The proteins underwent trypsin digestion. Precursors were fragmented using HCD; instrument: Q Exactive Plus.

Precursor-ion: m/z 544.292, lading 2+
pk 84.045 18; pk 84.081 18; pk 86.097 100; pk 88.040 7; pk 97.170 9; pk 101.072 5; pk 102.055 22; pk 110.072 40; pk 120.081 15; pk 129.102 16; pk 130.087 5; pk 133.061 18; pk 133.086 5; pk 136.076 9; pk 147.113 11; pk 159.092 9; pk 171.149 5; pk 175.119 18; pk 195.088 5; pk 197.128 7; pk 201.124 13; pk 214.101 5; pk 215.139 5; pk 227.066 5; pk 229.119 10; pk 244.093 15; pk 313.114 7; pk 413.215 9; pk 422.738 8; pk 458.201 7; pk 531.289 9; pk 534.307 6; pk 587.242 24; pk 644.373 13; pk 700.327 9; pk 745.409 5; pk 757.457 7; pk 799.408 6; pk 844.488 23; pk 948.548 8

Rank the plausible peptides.
  DQSLLNLER - high, 99%

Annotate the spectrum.
86.097 is Imm-L/I; 844.488 is y7; 102.055 is Imm-E; 175.119 is y1; 84.045 is Imm-E-H2O; 244.093 is b2; 644.373 is y5; 531.289 is y4; 88.040 is a1; 757.457 is y6; 313.114 is b3-H2O; 227.066 is b2-NH3; 101.072 is Imm-Q
Another precursor seems to contribute: RDADELESWIHEK [z=3] - 147.113 is y1; 413.215 is y3; 458.201 is b4; 587.242 is b5; 700.327 is b6; 799.408 is y6